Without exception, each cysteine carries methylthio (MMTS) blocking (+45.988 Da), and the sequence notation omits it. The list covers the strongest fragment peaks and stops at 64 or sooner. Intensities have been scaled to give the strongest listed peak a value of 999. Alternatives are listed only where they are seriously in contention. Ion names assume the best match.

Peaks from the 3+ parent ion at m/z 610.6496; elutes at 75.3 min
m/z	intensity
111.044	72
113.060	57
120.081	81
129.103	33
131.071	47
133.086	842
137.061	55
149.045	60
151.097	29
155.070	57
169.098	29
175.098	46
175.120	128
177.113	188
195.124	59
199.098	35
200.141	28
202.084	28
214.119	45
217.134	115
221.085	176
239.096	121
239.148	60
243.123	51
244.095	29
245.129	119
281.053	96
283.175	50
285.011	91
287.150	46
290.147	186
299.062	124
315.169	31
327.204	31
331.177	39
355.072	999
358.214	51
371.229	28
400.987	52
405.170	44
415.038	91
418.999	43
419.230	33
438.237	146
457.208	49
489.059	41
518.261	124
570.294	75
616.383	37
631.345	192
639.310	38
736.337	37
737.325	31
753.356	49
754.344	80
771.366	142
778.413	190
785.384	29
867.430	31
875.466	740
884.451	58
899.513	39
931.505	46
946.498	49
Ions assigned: 875.466 (y7) | 631.345 (y5) | 778.413 (y6) | 290.147 (y2) | 438.237 (y7^2) | 771.366 (b7) | 175.120 (y1) | 518.261 (y4) | 120.081 (F immonium) | 754.344 (b7-NH3) | 570.294 (b5) | 884.451 (b8) | 358.214 (int. PFL) | 753.356 (b7-H2O) | 457.208 (b4) | 946.498 (y8) | 214.119 (b2) | 405.170 (y3) | 639.310 (b6-H2O) | 315.169 (a3) | 867.430 (b8-NH3)
Candidate peptides:
* VNENISNLAPFLIDDR [99%]
Formula: C80H128N22O27; Theoretical neutral mass: 1828.9319 Da; Explained intensity: 37%; Cleavages seen: 12 of 15; Protein match: Tyrosine--tRNA ligase, mitochondrial (MSY1, P48527); Position in protein: 460-475; Taxon: Saccharomyces cerevisiae

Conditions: Sample: Saccharomyces cerevisiae. Recorded for this sample: material: mitochondria; method: Orbitrap Exploris 480, DDA positive mode. Cleavage enzyme: trypsin.